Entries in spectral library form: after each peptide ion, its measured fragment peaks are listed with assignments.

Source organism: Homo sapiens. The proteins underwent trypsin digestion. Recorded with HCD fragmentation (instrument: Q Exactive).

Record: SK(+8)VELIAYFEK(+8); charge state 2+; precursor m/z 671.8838
102.0552(2) (Imm-E)
110.0717(2)
112.1124(3)
120.0810(13) (Imm-F)
129.1026(3)
136.0756(9) (Imm-Y)
136.1118(3)
137.1046(5)
137.1164(100) (y1-H2O)
147.1118(1)
155.1271(10) (y1)
175.1196(2)
179.1267(2)
185.1272(4) (int IA)
189.1630(2)
197.1287(2)
201.1235(4) (int VE-CO)
204.1343(4)
206.1380(7) (b2-H2O)
215.1391(3) (int EL-CO)
218.1746(1)
223.1470(1)
224.1483(30) (b2)
225.1961(6)
227.1755(2) (int LI)
229.1178(6) (int VE)
235.1082(3) (int AY)
243.1341(3) (int EL)
248.1486(4)
249.1217(1) (int FE-CO)
253.1909(6)
264.1796(8)
266.1586(7) (y2-H2O)
277.1183(3) (int FE)
283.1455(2) (int YF-CO)
284.1694(7) (y2)
288.1796(1)
298.2119(3) (int LIA)
305.2065(10) (b3-H2O)
310.2121(3)
311.1396(2) (int YF)
317.2198(4)
323.2164(13) (b3)
336.2280(4)
337.2309(5)
338.2073(2) (int ELI-H2O)
342.2017(6) (int VEL)
348.1920(2) (int IAY)
354.2376(6)
355.2417(7)
356.2186(2) (int ELI)
382.1760(2) (int AYF)
393.2218(2)
395.2171(1)
409.2442(1)
413.2379(2)
418.2656(4)
419.2700(6)
427.2527(3) (int ELIA)
431.2380(14) (y3)
450.3161(2)
452.2605(3) (b4)
477.2368(2)
526.3237(2)
537.3521(1) (a5)
565.3444(2) (b5)
576.3009(1)
590.3160(3)
594.2997(10) (y4)
624.2977(2)
653.4426(3)
665.3378(13) (y5)
749.4673(1) (b7)
778.4224(8) (y6)
779.4158(4)
817.4425(2)
891.5058(7) (y7)
1002.5352(1) (y8-H2O)
1020.5494(12) (y8)
1059.5850(1)
1114.6075(2)
1119.6189(12) (y9)
How sure: almost certain, 99%

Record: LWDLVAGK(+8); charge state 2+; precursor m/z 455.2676
102.0552(3)
104.0530(3)
108.1183(1)
110.0712(5)
113.1075(10)
120.0807(14)
124.1126(2)
129.1021(6)
130.0649(11)
131.0813(1)
132.0805(16)
133.0428(3)
136.0754(7)
136.0856(1)
137.1032(12)
137.1161(25) (y1-H2O)
141.1019(100)
143.1177(4)
147.1131(3)
155.1268(20) (y1)
157.1329(1)
158.0833(3)
159.0782(1)
159.0912(34) (Imm-W)
169.1331(15)
170.0598(9)
171.1119(4)
173.1280(5)
175.1188(2)
181.0964(1)
183.1122(2)
183.1485(1)
185.1277(5)
185.1645(6)
187.0862(24)
194.1234(2)
194.1376(8) (y2-H2O)
197.1281(3)
199.1795(2)
201.1227(17)
207.1131(1)
211.1439(5)
212.1480(41) (y2)
213.1597(5)
215.1388(4)
217.1363(8)
227.1543(6)
228.1336(4) (int VAG)
229.1177(34)
229.1514(5)
234.1320(1)
243.1331(4)
245.1316(1)
256.2004(2)
261.0897(3)
265.1751(1) (y3-H2O)
269.1664(4)
272.1751(32) (a2)
282.1817(4)
282.2133(1)
283.1850(60) (y3)
285.0857(5)
286.1385(1)
289.0958(1)
298.1377(1)
300.1696(10) (b2)
302.1124(19)
325.2310(6)
328.1856(21) (int DLV)
342.2011(3)
357.1743(2)
373.1499(3)
374.1779(4)
382.2525(22) (y4)
390.2091(4) (y7-NH3++)
398.1725(1)
399.2231(5) (int DLVA)
415.1959(19) (b3)
424.2987(1)
426.2681(1)
463.2980(1)
472.2177(1)
473.2386(1)
491.2976(6)
495.3356(14) (y5)
509.3066(1)
513.3044(1)
514.2595(1)
537.3820(3)
548.2836(1)
570.3248(2)
585.3041(1)
609.3592(3)
610.3630(41) (y6)
661.3664(1)
666.4162(3)
796.4417(17) (y7)
How sure: almost certain, 99%